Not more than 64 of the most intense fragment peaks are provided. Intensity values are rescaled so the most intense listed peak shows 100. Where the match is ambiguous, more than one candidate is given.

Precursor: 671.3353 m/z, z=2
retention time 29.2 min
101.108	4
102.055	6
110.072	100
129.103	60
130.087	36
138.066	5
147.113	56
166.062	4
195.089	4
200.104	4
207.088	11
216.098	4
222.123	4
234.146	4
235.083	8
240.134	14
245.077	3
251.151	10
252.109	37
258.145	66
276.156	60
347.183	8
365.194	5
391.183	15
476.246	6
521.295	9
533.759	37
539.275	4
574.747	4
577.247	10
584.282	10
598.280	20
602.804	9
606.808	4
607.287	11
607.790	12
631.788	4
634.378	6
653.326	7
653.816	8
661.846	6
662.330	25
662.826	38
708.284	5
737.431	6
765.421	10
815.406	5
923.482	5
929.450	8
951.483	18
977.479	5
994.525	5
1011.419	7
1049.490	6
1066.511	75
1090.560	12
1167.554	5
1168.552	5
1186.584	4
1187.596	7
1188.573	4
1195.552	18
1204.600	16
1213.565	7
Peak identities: Imm-H at 110.072, b9 at 1066.511, y2-H2O at 258.145, y1-H2O at 129.103, y2 at 276.156, y1 at 147.113, parent-NH3++ at 662.826, b9++ at 533.759, b2 at 252.109, y1-NH3 at 130.087, parent-H2O++ at 662.330, b10++ at 598.280, b10 at 1195.552, b8 at 951.483, y10 at 1204.600, y3 at 391.183, y9 at 1090.560, b6 at 765.421, y5 at 577.247, y10++ at 602.804, b4 at 521.295, b3-H2O at 347.183, b2-NH3 at 235.083, b8++ at 476.246, b5 at 634.378, b9-NH3 at 1049.490, Imm-E at 102.055, b3 at 365.194, a10 M+1 at 1168.552, a10 at 1167.554, y8 at 977.479, y6 at 708.284, y10-H2O at 1186.584, Imm-K at 101.108, internal-ED at 245.077
Best hit: HNIRLMGEDEK (99%)
Modified residues: none | Molecular formula: C55H92N18O19S | Monoisotopic mass: 1340.6507 Da | Error: +4.0 ppm | Share of listed intensity explained: 81% | Protein's organism: Homo sapiens | Residues the ladder does not order: G7-E8

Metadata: The material is from Homo sapiens. Experimental condition: method: Q Exactive, LC-MS/MS. The protease here was trypsin. Note that fragmentation was by HCD.